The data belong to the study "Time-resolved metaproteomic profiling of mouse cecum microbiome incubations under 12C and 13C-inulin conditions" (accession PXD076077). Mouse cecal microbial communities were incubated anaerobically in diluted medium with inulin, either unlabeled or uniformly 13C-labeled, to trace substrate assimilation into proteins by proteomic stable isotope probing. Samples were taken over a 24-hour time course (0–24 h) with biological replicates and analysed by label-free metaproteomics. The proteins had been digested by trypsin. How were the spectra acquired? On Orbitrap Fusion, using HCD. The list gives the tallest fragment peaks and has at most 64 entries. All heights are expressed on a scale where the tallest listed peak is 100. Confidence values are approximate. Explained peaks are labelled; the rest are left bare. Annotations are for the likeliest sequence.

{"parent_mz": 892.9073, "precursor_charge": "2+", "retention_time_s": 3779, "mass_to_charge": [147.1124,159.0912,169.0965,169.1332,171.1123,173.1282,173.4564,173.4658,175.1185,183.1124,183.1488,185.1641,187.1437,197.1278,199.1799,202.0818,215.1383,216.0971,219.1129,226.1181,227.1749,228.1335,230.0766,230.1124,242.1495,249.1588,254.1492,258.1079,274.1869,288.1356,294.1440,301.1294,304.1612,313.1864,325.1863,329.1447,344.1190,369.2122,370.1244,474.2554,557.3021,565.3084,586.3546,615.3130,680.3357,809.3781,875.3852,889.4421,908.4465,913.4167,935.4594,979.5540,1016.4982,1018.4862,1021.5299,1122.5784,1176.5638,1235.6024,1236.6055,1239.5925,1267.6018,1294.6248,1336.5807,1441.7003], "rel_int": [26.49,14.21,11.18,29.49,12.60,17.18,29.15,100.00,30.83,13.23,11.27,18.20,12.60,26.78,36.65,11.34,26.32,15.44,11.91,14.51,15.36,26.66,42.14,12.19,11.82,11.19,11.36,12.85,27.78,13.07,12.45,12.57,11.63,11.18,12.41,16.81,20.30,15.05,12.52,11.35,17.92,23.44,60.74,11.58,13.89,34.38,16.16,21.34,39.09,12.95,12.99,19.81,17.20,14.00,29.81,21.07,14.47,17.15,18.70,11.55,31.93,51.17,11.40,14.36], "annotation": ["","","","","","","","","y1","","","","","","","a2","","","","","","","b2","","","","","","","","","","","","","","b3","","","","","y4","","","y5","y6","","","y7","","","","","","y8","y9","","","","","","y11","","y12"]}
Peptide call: DNNFGDTLVEDYNLR, probability 0.99
PTMs: none | Formula: C76H113N21O29 | Monoisotopic mass: 1783.8013 Da | Bonds covered: 10 of 14 | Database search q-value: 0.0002 | Precursor neutral mass: 1783.800 Da | Residues whose order the peaks leave open: D1-N2, G5-D6, Y12-L14